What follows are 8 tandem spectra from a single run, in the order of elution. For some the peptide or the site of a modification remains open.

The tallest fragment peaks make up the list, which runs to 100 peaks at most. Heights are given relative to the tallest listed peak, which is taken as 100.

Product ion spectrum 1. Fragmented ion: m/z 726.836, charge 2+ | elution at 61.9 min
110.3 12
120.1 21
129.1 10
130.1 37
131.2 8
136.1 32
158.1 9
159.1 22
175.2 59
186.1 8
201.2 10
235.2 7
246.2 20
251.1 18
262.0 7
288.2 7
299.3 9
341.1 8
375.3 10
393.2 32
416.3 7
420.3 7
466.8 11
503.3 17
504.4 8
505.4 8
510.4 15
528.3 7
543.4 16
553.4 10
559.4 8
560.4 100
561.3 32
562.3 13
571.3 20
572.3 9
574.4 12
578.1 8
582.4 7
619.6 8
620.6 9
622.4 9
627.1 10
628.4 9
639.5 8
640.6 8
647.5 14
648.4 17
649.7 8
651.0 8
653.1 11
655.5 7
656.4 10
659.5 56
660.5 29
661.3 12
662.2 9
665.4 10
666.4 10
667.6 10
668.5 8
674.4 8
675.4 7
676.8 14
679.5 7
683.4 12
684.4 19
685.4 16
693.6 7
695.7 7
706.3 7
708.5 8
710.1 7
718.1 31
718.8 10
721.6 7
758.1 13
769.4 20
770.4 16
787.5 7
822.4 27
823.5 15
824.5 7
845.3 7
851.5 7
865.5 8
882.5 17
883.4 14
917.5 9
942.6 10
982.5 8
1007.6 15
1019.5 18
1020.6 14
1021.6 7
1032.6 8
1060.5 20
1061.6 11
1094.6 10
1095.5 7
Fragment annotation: 175.2 -> y1 +R, 393.2 -> y2 +W[Dioxidation], 622.4 -> y4 +ND, 769.4 -> y5 +F, 882.5 -> y6 +L, 1019.5 -> y7 +H, 510.4 -> y7(2+), 574.4 -> y9(2+) +GA, 159.1 -> b2 +TG, 571.3 -> b6, 684.4 -> b7 +L, 1060.5 -> b10 +FND, 375.3 -> y2-H2O, 288.2 -> b3-H2O, 656.4 -> a7, 917.5 -> a9, 1032.6 -> a10, 718.1 -> parent-H2O(2+), 120.1 -> F immonium, 572.3 -> b6+i, 1020.6 -> y7+i, 1061.6 -> b10+i
Proposed sequence: TGFGAHLFNDW[Dioxidation]R [0.90]
Elemental formula: C66H89N19O19
Calculated mass: 1451.6582 Da

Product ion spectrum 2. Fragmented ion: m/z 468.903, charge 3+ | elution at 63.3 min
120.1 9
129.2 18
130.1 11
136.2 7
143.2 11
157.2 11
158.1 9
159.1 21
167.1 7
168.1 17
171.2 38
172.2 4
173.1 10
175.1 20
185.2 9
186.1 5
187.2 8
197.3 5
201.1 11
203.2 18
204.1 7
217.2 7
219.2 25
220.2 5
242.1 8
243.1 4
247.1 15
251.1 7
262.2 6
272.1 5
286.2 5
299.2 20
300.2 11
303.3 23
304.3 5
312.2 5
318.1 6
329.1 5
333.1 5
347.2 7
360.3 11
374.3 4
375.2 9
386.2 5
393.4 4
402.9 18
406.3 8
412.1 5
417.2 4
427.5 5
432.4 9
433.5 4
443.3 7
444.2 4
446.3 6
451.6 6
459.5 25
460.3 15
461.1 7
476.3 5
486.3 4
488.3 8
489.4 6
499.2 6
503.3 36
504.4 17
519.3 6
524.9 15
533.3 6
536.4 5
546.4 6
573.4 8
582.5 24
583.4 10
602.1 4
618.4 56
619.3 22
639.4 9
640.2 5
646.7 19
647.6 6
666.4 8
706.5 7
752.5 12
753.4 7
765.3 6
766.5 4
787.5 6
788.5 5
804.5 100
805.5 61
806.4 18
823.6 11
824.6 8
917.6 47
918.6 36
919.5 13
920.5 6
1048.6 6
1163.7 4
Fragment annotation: 175.1 -> y1 +R, 303.3 -> y2 +K, 432.4 -> y3 +E, 503.3 -> y4 +A, 618.4 -> y5 +D, 804.5 -> y6 +W, 402.9 -> y6(2+), 917.6 -> y7 +I, 459.5 -> y7(2+), 1048.6 -> y8 +M, 524.9 -> y8(2+), 1163.7 -> y9 +N[Deamidated], 582.5 -> y9(2+), 646.7 -> y11(2+) +GA, 171.2 -> b2 +IG, 242.1 -> b3 +A, 488.3 -> b5 +N[Deamidated]M, 787.5 -> b7 +IW, 157.2 -> y1-H2O, 286.2 -> y2-NH3, 486.3 -> y4-NH3, 143.2 -> a2, 159.1 -> W immonium, 619.3 -> y5+i, 805.5 -> y6+i
Proposed sequence: IGAN[Deamidated]MIWDAEKR [0.90]
Elemental formula: C61H97N17O19S
Calculated mass: 1403.6867 Da

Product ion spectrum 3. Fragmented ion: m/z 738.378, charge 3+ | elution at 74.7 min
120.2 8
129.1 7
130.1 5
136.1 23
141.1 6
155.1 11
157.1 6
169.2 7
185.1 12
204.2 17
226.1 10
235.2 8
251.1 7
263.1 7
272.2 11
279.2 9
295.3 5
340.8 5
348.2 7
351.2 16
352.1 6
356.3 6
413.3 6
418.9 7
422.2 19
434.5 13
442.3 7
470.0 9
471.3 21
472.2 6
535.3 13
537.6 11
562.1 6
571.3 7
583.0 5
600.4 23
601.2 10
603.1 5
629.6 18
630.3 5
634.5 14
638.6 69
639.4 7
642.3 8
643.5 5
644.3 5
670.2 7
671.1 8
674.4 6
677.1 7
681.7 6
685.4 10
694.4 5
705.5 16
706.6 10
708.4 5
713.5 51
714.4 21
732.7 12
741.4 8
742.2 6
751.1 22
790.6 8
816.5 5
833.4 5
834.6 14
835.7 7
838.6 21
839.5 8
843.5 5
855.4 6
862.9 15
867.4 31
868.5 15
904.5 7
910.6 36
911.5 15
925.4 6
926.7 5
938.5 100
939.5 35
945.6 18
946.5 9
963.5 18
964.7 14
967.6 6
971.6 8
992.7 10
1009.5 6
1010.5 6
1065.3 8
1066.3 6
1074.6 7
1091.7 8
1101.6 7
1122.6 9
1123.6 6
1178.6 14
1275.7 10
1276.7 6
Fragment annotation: 204.2 -> y2 +GK, 351.2 -> y3 +F, 422.2 -> y4 +A, 535.3 -> y5 +I, 634.5 -> y6 +V, 705.5 -> y7 +A, 834.6 -> y8 +E, 963.5 -> y9 +E, 1091.7 -> y10 +Q, 1178.6 -> y11 +S, 1275.7 -> y12 +P, 638.6 -> y12(2+), 751.1 -> y15(2+) +PGA, 356.3 -> b3 +RQA, 471.3 -> b4 +N[Deamidated], 600.4 -> b5 +E, 713.5 -> b6 +L, 867.4 -> b8 +PG, 434.5 -> b8(2+), 938.5 -> b9 +A, 470.0 -> b9(2+), 1122.6 -> b11 +PS, 562.1 -> b11(2+), 790.6 -> b15(2+), 816.5 -> y8-H2O, 945.6 -> y9-H2O, 1074.6 -> y10-NH3, 629.6 -> y12-H2O(2+), 685.4 -> a6, 910.6 -> a9, 732.7 -> parent-H2O(3+), 120.2 -> F immonium, 352.1 -> y3+i, 472.2 -> b4+i, 601.2 -> b5+i, 714.4 -> b6+i, 835.7 -> y8+i, 868.5 -> b8+i, 939.5 -> b9+i, 964.7 -> y9+i, 1123.6 -> b11+i, 1276.7 -> y12+i
Proposed sequence: RQAN[Deamidated]ELPGAPSQEEAVIAFGK [0.90]; else RQ[Deamidated]ANELPGAPSQEEAVIAFGK [0.05]
Elemental formula: C96H153N27O33
Calculated mass: 2212.1124 Da

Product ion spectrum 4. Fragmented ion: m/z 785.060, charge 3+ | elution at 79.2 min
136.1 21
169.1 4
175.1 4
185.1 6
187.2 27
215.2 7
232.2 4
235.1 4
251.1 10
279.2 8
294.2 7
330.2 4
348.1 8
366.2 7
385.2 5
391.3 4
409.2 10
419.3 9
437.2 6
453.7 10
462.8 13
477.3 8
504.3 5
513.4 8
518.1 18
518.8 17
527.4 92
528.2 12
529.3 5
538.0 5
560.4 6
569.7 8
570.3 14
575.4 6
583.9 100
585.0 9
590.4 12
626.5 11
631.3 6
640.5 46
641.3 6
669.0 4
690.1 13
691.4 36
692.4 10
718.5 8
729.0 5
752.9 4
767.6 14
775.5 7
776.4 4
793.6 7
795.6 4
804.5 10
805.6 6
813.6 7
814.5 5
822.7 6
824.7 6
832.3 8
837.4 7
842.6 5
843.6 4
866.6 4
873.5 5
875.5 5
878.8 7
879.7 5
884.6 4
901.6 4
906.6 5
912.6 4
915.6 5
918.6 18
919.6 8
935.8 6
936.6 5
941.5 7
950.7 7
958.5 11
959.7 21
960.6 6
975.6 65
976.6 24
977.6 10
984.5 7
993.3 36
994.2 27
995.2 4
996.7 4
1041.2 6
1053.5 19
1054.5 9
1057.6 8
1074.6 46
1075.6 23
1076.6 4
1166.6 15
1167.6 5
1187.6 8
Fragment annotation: 175.1 -> y1 +R, 232.2 -> y2 +G, 477.3 -> y4 +NM, 590.4 -> y5 +L, 691.4 -> y6 +T, 804.5 -> y7 +L, 918.6 -> y8 +N, 975.6 -> y9 +G, 1074.6 -> y10 +V, 538.0 -> y10(2+), 1187.6 -> y11 +I, 294.2 -> b2 +RH, 409.2 -> b3 +N[Deamidated], 837.4 -> b7, 419.3 -> b7(2+), 462.8 -> b8(2+) +S, 1053.5 -> b9 +E, 527.4 -> b9(2+), 1166.6 -> b10 +L, 583.9 -> b10(2+), 640.5 -> b11(2+) +I, 690.1 -> b12(2+) +V, 718.5 -> b13(2+) +G, 775.5 -> b14(2+) +N, 832.3 -> b15(2+) +L, 626.5 -> b17(3+) +TL, 215.2 -> y2-NH3, 958.5 -> y9-NH3, 1057.6 -> y10-NH3, 391.3 -> b3-H2O, 692.4 -> y6+i, 805.6 -> y7+i, 919.6 -> y8+i, 976.6 -> y9+i, 1054.5 -> b9+i, 1075.6 -> y10+i, 1167.6 -> b10+i
Proposed sequence: RHN[Deamidated]NQGESELIVGNLTLNMGR [0.75]; else RHNN[Deamidated]QGESELIVGNLTLNMGR [0.15]

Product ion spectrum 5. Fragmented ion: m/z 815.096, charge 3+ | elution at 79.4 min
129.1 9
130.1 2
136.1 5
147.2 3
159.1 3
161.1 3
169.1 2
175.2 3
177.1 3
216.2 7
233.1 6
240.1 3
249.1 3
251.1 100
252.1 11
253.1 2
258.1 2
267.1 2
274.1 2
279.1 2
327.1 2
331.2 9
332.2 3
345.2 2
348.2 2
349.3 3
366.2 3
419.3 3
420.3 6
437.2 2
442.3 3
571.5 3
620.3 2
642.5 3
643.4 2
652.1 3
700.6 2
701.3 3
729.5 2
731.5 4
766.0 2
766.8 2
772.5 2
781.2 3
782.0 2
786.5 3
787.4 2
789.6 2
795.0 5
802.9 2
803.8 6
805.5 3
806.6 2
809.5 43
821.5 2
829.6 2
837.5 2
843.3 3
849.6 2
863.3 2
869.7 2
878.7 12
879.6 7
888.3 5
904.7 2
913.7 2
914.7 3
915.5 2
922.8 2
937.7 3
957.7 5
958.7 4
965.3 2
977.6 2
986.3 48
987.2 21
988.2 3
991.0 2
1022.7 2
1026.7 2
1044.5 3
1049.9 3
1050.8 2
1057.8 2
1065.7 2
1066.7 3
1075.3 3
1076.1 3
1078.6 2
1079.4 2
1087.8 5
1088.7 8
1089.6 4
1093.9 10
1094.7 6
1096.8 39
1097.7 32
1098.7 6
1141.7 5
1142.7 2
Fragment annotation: nothing assigned
Proposed sequence: unassigned

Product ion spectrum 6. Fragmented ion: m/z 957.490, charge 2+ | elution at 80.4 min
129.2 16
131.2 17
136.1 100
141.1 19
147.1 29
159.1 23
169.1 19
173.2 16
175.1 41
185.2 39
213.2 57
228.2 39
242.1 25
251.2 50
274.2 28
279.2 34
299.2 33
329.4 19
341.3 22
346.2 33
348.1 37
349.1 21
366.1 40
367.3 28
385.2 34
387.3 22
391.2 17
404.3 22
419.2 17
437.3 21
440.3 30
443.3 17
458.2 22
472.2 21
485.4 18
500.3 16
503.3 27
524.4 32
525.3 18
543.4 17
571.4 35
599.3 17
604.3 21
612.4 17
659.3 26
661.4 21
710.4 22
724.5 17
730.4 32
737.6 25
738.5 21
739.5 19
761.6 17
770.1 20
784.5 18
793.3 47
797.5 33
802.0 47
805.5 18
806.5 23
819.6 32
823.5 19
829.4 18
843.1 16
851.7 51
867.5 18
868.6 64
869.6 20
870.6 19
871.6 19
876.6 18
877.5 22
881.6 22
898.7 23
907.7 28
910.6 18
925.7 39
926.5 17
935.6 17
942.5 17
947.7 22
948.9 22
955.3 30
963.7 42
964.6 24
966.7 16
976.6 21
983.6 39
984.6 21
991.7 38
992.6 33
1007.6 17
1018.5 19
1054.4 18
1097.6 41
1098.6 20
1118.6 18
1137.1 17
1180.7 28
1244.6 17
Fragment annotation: 175.1 -> y1 +R, 274.2 -> y2 +V, 387.3 -> y3 +L, 524.4 -> y4 +H, 710.4 -> y5 +W, 797.5 -> y6 +S, 868.6 -> y7 +A, 983.6 -> y8 +D, 1097.6 -> y9 +N, 1244.6 -> y10 +M[Oxidation], 802.0 -> y13(2+) +QMV, 851.7 -> y14(2+) +V, 213.2 -> b2 +VL, 440.3 -> b4 +VQ, 571.4 -> b5 +M, 185.2 -> a2, 543.4 -> a5, 159.1 -> W immonium, 869.6 -> y7+i, 984.6 -> y8+i, 1098.6 -> y9+i
Proposed sequence: VLVQMVM[Oxidation]NDASWHLVR [0.90]; else VLVQM[Oxidation]VMNDASWHLVR [0.05]
Elemental formula: C84H136N24O23S2
Calculated mass: 1912.9652 Da

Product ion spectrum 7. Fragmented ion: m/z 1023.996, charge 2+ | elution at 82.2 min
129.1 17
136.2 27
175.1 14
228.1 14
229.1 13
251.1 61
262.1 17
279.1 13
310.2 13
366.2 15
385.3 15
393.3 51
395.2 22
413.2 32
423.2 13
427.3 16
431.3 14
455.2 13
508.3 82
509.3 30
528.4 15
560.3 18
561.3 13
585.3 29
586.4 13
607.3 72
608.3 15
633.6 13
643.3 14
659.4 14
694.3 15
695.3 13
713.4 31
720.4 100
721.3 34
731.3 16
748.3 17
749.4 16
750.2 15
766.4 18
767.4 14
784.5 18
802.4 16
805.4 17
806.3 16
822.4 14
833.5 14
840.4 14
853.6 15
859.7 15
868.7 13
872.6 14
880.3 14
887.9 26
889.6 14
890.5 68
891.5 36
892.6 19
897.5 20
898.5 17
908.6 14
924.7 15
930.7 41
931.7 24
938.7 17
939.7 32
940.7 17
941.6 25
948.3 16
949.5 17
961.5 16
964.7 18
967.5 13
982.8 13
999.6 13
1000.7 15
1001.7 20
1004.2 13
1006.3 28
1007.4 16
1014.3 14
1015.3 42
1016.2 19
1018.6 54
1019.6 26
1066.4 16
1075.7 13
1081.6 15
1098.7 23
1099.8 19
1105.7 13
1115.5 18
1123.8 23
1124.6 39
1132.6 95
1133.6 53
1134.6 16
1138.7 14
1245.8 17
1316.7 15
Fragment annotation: 175.1 -> y1 +R, 262.1 -> y2 +S, 393.3 -> y3 +M, 508.3 -> y4 +D, 607.3 -> y5 +V, 720.4 -> y6 +I, 833.5 -> y7 +I, 890.5 -> y8 +G, 1018.6 -> y9 +Q, 1132.6 -> y10 +N, 1245.8 -> y11 +L, 1316.7 -> y12 +A, 859.7 -> y16(2+), 887.9 -> y17(2+) +G, 938.7 -> y18(2+) +T, 431.3 -> b6, 731.3 -> b9 +N[Deamidated]GQ, 802.4 -> b10 +A, 413.2 -> b6-H2O, 585.3 -> b8-H2O, 713.4 -> b9-H2O, 784.5 -> b10-H2O, 897.5 -> b11-H2O, 1015.3 -> parent-H2O(2+), 509.3 -> y4+i, 586.4 -> b8-H2O+i, 608.3 -> y5+i, 721.3 -> y6+i, 891.5 -> y8+i, 1019.6 -> y9+i, 1133.6 -> y10+i
Proposed sequence: GGGTGTN[Deamidated]GQALNQGIIVDMSR [0.95]
Elemental formula: C82H139N27O32S
Calculated mass: 2045.9800 Da

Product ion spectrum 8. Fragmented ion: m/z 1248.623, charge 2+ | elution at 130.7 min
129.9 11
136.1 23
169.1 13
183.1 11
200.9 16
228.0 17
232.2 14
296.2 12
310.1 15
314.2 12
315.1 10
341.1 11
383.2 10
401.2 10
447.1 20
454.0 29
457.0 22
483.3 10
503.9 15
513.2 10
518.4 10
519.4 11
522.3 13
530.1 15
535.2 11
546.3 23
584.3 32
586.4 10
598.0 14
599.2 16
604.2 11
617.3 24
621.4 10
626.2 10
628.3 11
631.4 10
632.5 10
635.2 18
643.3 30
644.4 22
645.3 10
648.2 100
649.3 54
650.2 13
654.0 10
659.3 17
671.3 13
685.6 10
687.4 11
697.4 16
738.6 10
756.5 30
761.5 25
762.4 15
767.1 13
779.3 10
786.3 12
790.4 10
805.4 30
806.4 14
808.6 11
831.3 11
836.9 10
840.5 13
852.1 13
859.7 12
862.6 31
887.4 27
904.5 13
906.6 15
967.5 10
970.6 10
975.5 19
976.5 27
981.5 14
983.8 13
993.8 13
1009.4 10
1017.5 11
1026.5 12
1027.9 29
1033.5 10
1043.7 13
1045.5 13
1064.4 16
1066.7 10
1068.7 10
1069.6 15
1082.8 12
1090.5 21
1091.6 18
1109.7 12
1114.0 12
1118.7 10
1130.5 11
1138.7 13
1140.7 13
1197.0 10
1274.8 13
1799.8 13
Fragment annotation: 232.2 -> y2 +GR, 535.2 -> y5 +GMD, 648.2 -> y6 +P[Oxidation], 761.5 -> y7 +L, 862.6 -> y8 +T, 975.5 -> y9 +L, 1090.5 -> y10 +D, 200.9 -> b2 +EA, 314.2 -> b3 +L, 635.2 -> b6 +YSA, 183.1 -> b2-H2O, 296.2 -> b3-H2O, 546.3 -> b5-H2O, 617.3 -> b6-H2O, 136.1 -> Y immonium, 649.3 -> y6+i, 762.4 -> y7+i, 1091.6 -> y10+i
Proposed sequence: EALYSAPYDAVILDLTLP[Oxidation]GMDGR [0.65]; else EALYSAPYDAVILDLTLPGM[Oxidation]DGR [0.05]; else something unlisted [0.30]

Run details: Digest: trypsin. Data were collected with HCD fragmentation on Orbitrap Fusion. MS2 resolution: low (0.5 m/z tolerance).